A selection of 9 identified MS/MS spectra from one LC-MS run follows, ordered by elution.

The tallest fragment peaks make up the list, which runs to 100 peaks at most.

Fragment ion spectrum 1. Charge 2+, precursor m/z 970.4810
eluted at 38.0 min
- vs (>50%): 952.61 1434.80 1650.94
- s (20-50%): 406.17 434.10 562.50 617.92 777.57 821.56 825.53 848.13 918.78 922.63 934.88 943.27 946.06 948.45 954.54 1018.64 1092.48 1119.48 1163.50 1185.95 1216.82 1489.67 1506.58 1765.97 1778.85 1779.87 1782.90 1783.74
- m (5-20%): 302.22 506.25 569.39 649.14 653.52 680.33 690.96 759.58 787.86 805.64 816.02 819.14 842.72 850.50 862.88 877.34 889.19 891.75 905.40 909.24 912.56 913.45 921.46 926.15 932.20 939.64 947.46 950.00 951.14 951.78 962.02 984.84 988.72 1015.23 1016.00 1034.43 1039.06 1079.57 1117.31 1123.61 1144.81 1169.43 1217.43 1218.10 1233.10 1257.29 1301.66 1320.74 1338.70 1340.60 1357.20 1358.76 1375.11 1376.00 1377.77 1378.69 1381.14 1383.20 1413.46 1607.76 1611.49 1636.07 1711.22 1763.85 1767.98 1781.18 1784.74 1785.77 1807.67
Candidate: [+304.2071]-EQSQAGLTSLDTDDR
Conf.: 99%
Next best: none
Formula: C72[13C]7H131N21[15N]2O33
Monoisotopic mass: 1938.9455 Da
Mass error: +1.0 ppm
Annotated peaks: a1 = 406.17, y4 = 506.25, b2 = 562.50, b4-H2O = 759.58, b4 = 777.57, y7 = 821.56, b6 or y8-NH3 = 905.40, y8 = 922.63, b7 = 1018.64, y10 = 1092.48, b8 = 1119.48, y11 = 1163.50, y13 = 1378.69, b11 = 1434.80, y14 = 1506.58, b13 = 1650.94, b14 = 1765.97

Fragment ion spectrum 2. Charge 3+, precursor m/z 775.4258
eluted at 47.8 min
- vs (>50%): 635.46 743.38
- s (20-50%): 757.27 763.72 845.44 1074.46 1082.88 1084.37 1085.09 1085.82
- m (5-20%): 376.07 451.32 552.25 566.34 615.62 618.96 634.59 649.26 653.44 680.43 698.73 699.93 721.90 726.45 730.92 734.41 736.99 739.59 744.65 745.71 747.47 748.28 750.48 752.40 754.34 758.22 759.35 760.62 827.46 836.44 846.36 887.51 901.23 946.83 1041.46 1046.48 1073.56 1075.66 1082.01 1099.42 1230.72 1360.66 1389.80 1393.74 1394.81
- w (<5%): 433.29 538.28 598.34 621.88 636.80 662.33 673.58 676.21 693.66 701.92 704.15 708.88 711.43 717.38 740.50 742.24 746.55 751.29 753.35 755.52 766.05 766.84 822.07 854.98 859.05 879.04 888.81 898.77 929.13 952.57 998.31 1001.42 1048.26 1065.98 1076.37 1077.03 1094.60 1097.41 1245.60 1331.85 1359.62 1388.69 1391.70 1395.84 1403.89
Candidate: [+304.2071]-ADGTPVTQGVETTQPSK[+304.2071]
Conf.: 99%
Next best: none
Formula: C87[13C]14H168N22[15N]4O35
Monoisotopic mass: 2323.2516 Da
Mass error: +1.7 ppm
Annotated peaks: y1 = 451.32, y2 = 538.28, b9++ = 566.34, y3 = 635.46, b4 = 649.26, b11++ = 680.43, b12-H2O++ = 721.90, b12++ = 730.92, y4 = 763.72, b6-H2O = 827.46, b14-H2O++ = 836.44, b6 or b14++ = 845.44, b8 = 1074.46, b8 iso1 = 1075.66, y7 = 1094.60, b10 = 1230.72, b11 = 1359.62

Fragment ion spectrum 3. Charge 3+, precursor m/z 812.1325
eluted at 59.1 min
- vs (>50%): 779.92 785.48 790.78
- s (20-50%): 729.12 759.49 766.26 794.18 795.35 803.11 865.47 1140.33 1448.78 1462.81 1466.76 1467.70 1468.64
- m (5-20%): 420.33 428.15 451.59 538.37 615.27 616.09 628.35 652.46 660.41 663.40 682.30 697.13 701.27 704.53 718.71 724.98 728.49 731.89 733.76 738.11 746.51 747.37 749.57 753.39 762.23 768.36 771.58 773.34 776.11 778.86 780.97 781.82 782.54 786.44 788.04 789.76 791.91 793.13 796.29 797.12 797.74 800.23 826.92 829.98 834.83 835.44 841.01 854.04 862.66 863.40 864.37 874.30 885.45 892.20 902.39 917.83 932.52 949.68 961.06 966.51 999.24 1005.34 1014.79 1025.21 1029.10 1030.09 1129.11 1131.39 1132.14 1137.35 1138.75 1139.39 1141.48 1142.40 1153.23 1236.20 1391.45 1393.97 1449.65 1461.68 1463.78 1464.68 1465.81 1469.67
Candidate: [+304.2071]-K[+304.2071]SEEM[+15.9949]LNIVNNSK[+304.2071]
Conf.: 99%
Next best: none
Formula: C86[13C]21H183N21[15N]6O33S
Monoisotopic mass: 2433.3719 Da
Mass error: +1.5 ppm
Annotated peaks: y2 = 538.37, y3 = 652.46, b7++ = 729.12, y4 = 766.26, b8++ = 785.48, b9++ = 834.83, y5 = 865.47, b10++ = 892.20

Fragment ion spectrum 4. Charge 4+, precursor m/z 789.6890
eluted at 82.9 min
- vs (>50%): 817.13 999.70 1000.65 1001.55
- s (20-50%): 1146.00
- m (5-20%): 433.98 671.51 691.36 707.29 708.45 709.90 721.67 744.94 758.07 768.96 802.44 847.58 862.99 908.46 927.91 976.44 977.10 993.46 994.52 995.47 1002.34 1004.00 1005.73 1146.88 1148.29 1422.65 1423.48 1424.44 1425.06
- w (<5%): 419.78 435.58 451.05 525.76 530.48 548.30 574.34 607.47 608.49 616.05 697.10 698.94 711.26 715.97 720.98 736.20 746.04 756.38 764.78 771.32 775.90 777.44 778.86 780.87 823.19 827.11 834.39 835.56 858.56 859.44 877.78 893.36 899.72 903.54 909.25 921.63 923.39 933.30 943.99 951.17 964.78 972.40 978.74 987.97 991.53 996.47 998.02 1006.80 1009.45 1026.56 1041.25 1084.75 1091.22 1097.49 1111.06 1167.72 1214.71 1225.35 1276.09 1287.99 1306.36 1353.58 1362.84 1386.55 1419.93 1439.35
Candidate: [+304.2071]-EK[+304.2071]PSYQVINWRPPEDQEK[+304.2071]
Conf.: 99%
Next best: none
Formula: C124[13C]21H226N30[15N]6O41
Monoisotopic mass: 3154.7233 Da
Mass error: +1.1 ppm
Annotated peaks: b2++ = 433.98, b6++ = 671.51, y3 = 708.45, b15+++ = 817.13, y17+++ or y12++ = 908.46, b10++ = 927.91, y16++ = 1146.00

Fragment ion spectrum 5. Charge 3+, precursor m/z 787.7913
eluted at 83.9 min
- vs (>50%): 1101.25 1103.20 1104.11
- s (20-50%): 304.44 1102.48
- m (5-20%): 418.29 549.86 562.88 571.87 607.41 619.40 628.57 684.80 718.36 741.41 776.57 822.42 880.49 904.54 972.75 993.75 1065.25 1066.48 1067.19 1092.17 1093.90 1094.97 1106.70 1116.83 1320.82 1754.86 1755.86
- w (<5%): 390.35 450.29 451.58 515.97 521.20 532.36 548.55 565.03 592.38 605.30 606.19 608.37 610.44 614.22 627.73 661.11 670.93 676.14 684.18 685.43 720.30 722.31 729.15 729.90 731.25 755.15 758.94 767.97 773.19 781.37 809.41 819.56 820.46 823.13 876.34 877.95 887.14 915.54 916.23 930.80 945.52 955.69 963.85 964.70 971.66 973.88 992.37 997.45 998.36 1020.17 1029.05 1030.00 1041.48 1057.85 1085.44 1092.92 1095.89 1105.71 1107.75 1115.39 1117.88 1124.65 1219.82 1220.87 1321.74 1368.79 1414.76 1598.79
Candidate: [+304.2071]-INGEWHTIILASDK[+304.2071]R
Conf.: 99%
Next best: none
Formula: C94[13C]14H175N25[15N]4O29
Monoisotopic mass: 2360.3462 Da
Mass error: +2.5 ppm
Annotated peaks: y2++ = 304.44, a1 = 390.35, b1 = 418.29, b2 = 532.36, b7-H2O++ = 562.88, b7++ = 571.87, y2 = 607.41, y2 iso1 = 608.37, y8++ = 610.44, b8-H2O++ = 619.40, b8++ = 628.57, y9++ = 661.11, b9++ = 684.80, b4 = 718.36, b10++ = 741.41, b11-H2O++ = 767.97, y4 = 809.41, b12++ = 820.46, y11++ = 822.42, y5 = 880.49, y12++ = 887.14, b5 = 904.54, y13++ = 915.54, y14++ = 972.75, y6 = 993.75, b6 = 1041.48, b14++ = 1093.90, y7 = 1106.70, y7 iso1 = 1107.75, y8 = 1219.82, y8 iso1 = 1220.87, y9 = 1320.82, y9 iso1 = 1321.74, b9 = 1368.79, b13 = 1754.86, b13 iso1 = 1755.86

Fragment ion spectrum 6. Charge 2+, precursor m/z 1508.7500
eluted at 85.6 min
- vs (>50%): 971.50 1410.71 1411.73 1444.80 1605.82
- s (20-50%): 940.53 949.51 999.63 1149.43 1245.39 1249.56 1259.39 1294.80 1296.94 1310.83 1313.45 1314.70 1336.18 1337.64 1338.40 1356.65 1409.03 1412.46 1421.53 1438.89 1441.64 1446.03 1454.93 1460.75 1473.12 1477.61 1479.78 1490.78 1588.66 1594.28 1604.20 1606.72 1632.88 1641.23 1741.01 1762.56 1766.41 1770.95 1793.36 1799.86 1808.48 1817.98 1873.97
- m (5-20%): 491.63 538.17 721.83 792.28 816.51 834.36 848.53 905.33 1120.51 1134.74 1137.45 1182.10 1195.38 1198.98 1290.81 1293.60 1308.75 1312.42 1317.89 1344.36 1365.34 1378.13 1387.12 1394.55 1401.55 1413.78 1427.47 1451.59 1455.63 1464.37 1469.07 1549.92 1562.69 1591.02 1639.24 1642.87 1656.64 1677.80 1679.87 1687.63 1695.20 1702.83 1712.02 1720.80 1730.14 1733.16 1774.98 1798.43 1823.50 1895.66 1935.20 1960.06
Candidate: [+304.2071]-EFPNPEMFDPGHFLNGNGNFK[+304.2071]
Conf.: 90%
Next best: none
Formula: C126[13C]14H200N30[15N]4O38S
Monoisotopic mass: 3015.4835 Da
Mass error: +0.7 ppm
Annotated peaks: b4 = 792.28, y6 = 940.53, b7 = 1149.43, y9 = 1314.70, b9-NH3 = 1394.55, b9 = 1411.73, y10 = 1451.59, b10-H2O or y11-H2O = 1490.78, y12 = 1605.82, y12 iso1 = 1606.72, b12 = 1702.83, y13 = 1720.80

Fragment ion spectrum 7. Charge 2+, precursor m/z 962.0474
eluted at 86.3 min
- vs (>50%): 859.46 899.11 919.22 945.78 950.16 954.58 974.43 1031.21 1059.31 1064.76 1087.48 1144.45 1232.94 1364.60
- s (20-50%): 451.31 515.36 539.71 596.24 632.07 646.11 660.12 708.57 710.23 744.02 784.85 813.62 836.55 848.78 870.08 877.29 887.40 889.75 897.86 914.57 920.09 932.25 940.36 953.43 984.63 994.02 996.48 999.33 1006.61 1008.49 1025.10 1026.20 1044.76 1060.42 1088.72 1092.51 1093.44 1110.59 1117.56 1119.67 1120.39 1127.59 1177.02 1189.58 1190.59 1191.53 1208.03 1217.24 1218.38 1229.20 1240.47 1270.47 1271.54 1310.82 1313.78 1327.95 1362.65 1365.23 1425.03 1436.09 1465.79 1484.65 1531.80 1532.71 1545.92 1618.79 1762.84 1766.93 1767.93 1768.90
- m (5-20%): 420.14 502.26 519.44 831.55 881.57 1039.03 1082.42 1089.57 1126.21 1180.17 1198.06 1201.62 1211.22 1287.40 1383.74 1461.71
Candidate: [+304.2071]-SFIAILDNLLTENR
Conf.: 90%
Next best: none
Formula: C80[13C]7H144N20[15N]2O26
Monoisotopic mass: 1922.0798 Da
Mass error: +0.2 ppm
Annotated peaks: y4-NH3 = 502.26, y4 = 519.44, y5 = 632.07, b5 = 836.55, y7 = 859.46, y8 = 974.43, b7 = 1064.76, y9 = 1087.48, y11 = 1271.54, y13 = 1531.80, y13 iso1 = 1532.71

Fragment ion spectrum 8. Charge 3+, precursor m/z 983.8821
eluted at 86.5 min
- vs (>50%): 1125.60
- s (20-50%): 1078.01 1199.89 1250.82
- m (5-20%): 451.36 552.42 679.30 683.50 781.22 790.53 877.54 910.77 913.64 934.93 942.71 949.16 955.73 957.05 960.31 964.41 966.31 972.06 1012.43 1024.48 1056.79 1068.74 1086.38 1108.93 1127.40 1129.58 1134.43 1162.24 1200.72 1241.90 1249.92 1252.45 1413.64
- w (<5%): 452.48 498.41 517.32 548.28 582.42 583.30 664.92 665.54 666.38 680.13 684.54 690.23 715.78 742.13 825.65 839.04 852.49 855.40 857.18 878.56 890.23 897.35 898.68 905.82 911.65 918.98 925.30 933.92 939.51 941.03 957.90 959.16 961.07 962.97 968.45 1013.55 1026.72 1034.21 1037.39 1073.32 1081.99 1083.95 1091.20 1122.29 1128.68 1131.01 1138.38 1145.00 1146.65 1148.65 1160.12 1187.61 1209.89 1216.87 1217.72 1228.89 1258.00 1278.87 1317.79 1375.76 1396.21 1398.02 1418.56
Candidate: [+304.2071]-FQVPFQLLTSLMDIDTLMTK[+304.2071]
Conf.: 90%
Next best: none
Formula: C123[13C]14H223N25[15N]4O37S2
Monoisotopic mass: 2948.6252 Da
Mass error: -0.3 ppm
Annotated peaks: y1 = 451.36, y2 = 552.42, y3 = 683.50, y3 iso1 = 684.54, b16-H2O++ = 1068.74, b16++ = 1078.01, y7 = 1125.60, y17-H2O++ = 1127.40, b17++ = 1134.43, b18++ = 1199.89

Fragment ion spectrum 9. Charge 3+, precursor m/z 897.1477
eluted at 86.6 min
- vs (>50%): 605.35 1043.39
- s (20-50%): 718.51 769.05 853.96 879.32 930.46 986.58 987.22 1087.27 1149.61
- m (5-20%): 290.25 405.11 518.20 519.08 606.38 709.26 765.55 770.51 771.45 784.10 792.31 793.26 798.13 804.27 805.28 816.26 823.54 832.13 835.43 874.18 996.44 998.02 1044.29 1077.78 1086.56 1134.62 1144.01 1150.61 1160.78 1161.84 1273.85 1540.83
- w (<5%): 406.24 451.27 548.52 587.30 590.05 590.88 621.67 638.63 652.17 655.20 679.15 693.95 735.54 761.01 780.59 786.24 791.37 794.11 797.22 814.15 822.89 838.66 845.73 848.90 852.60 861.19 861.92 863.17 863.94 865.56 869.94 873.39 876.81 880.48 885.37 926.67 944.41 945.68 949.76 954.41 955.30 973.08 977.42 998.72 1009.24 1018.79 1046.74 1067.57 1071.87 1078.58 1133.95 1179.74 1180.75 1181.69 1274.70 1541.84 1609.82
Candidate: [+304.2071]-GWMLPEMPGLITDILLSLDDR
Conf.: 99%
Next best: none
Formula: C115[13C]7H198N26[15N]2O35S2
Monoisotopic mass: 2688.4191 Da
Mass error: +0.8 ppm
Annotated peaks: y2 = 290.25, y3 = 405.11, y4 = 518.20, b2 = 548.52, y5-H2O = 587.30, y5 = 605.35, y5 iso1 = 606.38, y12++ = 693.95, b10++ = 709.26, y6 = 718.51, b4 = 792.31, b4 iso1 = 793.26, b12++ = 816.26, b14++ = 930.46, y17++ = 949.76, b15++ = 986.58, b16++ = 1043.39, b17-H2O++ = 1077.78, b18-H2O++ or b18-NH3++ = 1134.62, b7 = 1149.61, b7 iso1 = 1150.61, y10 = 1160.78, y10 iso1 = 1161.84, y11 = 1273.85, y11 iso1 = 1274.70, y14 = 1540.83, y14 iso1 = 1541.84

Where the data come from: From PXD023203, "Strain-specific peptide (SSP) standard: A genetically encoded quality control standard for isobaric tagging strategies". The sample analysed here came from Mus musculus. The sample: material: liver; mixed channels: liver from 8 mouse strains (129S1/SvImJ, A/J, C57BL/6J, CAST/EiJ, NOD/ShiLtJ, NZO/HlLtJ, PWK/PhJ, WSB/EiJ). The proteins underwent trypsin digestion. Spectra were acquired by CID fragmentation; the instrument was Orbitrap Eclipse. Fragments were measured at unit resolution, so match them within 0.5 m/z.